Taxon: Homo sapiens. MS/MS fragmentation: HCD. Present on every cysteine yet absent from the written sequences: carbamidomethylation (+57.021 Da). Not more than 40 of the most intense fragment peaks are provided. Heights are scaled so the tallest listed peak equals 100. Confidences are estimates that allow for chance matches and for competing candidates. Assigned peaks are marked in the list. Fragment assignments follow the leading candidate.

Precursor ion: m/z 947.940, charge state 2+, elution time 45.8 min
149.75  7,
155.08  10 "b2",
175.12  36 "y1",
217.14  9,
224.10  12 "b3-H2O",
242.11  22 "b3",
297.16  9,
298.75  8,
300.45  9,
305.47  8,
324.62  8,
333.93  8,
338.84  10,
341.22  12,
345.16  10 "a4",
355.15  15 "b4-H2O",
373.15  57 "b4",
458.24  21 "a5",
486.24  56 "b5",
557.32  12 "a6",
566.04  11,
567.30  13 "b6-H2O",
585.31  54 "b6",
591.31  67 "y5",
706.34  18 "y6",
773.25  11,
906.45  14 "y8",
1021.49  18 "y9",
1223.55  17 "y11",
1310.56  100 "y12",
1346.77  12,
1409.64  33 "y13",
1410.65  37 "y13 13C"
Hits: {"PGSMIVSSDDTVDSTIDR": "high"}
Matched intensity: 84% | Taxon: Homo sapiens | Measured neutral mass: 1893.865 Da | Order taken from the database: P1-G2, S8-D9, T11-V12, S14-D17